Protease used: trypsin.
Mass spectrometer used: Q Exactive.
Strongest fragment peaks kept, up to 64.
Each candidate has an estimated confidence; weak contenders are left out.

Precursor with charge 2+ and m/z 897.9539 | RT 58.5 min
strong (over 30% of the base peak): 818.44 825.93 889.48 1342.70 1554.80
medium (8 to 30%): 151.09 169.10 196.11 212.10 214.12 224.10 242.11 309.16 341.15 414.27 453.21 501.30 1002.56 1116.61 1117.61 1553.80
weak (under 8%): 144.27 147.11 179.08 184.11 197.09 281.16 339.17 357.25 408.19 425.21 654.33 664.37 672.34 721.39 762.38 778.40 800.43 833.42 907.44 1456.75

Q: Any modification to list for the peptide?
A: Yes, it carries carbamidomethylation on the N-terminus.

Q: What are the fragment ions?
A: 147.11 = y1+ +K, 357.25 = y3+ +PL, 414.27 = y4+ +G, 501.30 = y5+ +S, 664.37 = y6+ +Y, 721.39 = y7+ +G, 818.44 = y8+ +P, 889.48 = y9+ +A, 1002.56 = y10+ +I, 1116.61 = y11+ +N, 1342.70 = y13+ +PE, 1456.75 = y14+ +N, 1553.80 = y15+ +P, 825.93 = y16++ +P, 242.11 = b2+ +[Carbamidomethyl]-SP, 339.17 = b3+ +P, 453.21 = b4+ +N, 800.43 = y8-H2O+, 224.10 = b2-H2O+, 214.12 = a2+, 425.21 = a4+, 169.10 = internal AP, 184.11 = internal PN-CO, 212.10 = internal PN, 309.16 = internal PPN, 341.15 = internal NPE, 1117.61 = y11+ iso1, 1554.80 = y15+ iso1

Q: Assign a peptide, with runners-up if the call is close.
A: [Carbamidomethyl]-SPPNPENIAPGYSGPLK 90%